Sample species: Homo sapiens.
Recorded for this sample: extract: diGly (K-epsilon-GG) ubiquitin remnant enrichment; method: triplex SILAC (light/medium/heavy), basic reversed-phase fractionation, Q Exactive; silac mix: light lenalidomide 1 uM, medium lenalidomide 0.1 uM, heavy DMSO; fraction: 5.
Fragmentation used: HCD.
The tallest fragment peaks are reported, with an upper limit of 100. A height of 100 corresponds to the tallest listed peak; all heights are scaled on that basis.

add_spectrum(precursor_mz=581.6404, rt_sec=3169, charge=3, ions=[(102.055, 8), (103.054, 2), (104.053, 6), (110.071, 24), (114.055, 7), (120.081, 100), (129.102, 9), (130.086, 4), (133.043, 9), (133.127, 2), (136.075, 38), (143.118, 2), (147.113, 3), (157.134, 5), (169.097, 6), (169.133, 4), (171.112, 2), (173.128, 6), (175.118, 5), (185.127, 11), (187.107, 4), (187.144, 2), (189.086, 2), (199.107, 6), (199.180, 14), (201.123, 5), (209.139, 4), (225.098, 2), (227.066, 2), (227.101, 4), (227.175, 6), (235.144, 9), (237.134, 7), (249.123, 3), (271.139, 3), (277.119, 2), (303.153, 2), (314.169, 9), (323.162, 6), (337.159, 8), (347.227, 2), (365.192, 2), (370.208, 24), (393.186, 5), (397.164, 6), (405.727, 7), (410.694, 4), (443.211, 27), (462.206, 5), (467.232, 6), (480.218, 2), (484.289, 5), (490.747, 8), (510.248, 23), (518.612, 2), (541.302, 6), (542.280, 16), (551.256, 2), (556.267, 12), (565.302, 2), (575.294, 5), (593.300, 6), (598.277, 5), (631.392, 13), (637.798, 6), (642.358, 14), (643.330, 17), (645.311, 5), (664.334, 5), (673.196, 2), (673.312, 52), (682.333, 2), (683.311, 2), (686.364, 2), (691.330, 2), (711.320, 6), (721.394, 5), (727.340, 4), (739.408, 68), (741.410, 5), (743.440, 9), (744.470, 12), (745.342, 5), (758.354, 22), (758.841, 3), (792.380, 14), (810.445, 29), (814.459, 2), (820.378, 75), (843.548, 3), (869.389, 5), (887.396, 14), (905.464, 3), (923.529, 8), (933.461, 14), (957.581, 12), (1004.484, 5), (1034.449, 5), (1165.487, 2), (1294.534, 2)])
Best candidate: HVC(cam)LYFIAPTGHSLK
Match probability: 99%
Protein match: Septin-6 (SEPTIN6, Q14141)
Protein positions: 149-163
Species: Homo sapiens
Neutral mass: 1741.899 Da
Stretches of unproven order: H1-V2, S13-L14
Matched peaks: Imm-H (110.071) | Imm-F (120.081) | y1-H2O (129.102) | y1-NH3 (130.086) | Imm-C(cam) (133.043) | Imm-Y (136.075) | y1 (147.113) | int(IA-CO) (157.134) | int(AP) (169.097) | int(PT-CO) (171.112) | int(SL-CO) (173.128) | int(IA) (185.127) | int(PT) (199.107) | int(SL) (201.123) | a2 (209.139) | int(HS) (225.098) | b2 (237.134) | b5²⁺ (337.159) | y3 (347.227) | y7²⁺ (370.208) | int(PTGH) (393.186) | b3 (397.164) | y8²⁺ (405.727) | b6²⁺ (410.694) | b7²⁺ (467.232) | int(PTGHS) (480.218) | y4 (484.289) | b4 (510.248) | y5 (541.302) | b9-H2O²⁺ (542.280) | int(PTGHSL) (593.300) | y6 (642.358) | b5 (673.312) | y7-H2O (721.394) | y7 (739.408) | a6 (792.380) | y8 (810.445) | b6 (820.378) | a7 (905.464) | y9 (923.529) | b7 (933.461)